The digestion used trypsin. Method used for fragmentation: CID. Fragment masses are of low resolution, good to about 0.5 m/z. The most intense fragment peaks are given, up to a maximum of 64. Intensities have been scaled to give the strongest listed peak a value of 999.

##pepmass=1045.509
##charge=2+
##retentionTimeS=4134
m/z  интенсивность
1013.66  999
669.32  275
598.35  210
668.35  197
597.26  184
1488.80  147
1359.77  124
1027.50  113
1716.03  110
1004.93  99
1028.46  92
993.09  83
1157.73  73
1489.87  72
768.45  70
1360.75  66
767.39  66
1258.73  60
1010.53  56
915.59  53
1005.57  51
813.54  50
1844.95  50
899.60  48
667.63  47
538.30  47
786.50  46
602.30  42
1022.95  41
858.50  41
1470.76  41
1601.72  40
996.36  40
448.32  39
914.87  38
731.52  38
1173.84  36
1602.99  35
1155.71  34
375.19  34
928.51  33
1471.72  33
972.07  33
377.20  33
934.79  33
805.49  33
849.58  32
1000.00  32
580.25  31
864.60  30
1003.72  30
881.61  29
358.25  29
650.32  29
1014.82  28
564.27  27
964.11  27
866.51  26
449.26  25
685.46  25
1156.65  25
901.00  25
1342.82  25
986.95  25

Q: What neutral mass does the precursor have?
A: (m/z − 1.00728) × 2 = 2089.003 Da.

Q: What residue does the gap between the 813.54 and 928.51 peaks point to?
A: Here the gap is 114.97, a match for aspartate (D) with its residue mass of 115.03.

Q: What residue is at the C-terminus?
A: Lysine, written K.

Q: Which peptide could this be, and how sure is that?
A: M[+15.9949]NLNIETTTQDKFYEVK
Est. probability: 99%

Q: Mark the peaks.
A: y4 = 538.30; b5 = 602.30; y5-NH3 = 668.35; y5 = 685.46; b6 = 731.52; y6 = 813.54; y7 = 928.51; y16²⁺ = 972.07; y9 = 1157.73; y10 = 1258.73; y11-NH3 = 1342.82; y11 = 1359.77; y11 iso1 = 1360.75; y12-H2O = 1470.76; y12 = 1488.80; y12 iso1 = 1489.87; y14 = 1716.03; b15 = 1844.95

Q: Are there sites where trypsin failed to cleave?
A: The number of missed sites is 1: after K12.

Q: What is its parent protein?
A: Anti-sigma-B factor antagonist (rsbV, P66837), residues 1 to 17.